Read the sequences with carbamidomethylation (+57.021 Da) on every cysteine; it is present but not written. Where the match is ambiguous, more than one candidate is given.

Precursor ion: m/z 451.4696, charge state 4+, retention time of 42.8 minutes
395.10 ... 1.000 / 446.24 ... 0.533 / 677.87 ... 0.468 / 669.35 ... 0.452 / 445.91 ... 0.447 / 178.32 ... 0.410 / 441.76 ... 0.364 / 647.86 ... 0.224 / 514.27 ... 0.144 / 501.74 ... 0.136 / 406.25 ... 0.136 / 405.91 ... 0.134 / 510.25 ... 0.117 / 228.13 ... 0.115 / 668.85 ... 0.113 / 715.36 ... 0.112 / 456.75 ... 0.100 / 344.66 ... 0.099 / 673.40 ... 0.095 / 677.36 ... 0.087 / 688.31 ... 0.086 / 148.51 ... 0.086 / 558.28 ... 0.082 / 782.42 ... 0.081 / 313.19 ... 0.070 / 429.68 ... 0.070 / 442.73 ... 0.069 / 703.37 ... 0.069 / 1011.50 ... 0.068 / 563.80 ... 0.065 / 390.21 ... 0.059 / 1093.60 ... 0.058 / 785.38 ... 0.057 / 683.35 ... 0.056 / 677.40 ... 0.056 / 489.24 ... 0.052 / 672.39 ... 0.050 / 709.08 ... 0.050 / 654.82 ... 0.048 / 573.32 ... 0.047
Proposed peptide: HLDEHLEQLPAEDEK [0.80]; else HLDEHLEQIPAEDEK [0.10]
The sequence fits with Ile and with Leu.
Measured neutral mass: 1801.849 Da
Peaks accounted for (top candidate): 501.74 b8^2, 510.25 c8^2, 715.36 c12^2, 344.66 y6^2, 688.31 y6, 558.28 b9^2, 785.38 z7, 654.82 y11^2

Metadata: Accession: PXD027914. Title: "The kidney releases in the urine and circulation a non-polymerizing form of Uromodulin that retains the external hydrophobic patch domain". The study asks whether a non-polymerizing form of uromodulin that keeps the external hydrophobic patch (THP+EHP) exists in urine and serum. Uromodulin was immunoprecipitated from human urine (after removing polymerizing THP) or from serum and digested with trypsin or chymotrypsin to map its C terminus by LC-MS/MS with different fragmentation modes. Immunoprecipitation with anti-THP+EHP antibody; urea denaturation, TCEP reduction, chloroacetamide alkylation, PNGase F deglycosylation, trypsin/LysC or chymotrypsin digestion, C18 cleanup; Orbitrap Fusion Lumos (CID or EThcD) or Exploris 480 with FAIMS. The sample: organism: Homo sapiens; method: Orbitrap Fusion Lumos, trypsin digest, EThcD. The proteins were cleaved with trypsin. MS2 fragmentation method: EThcD.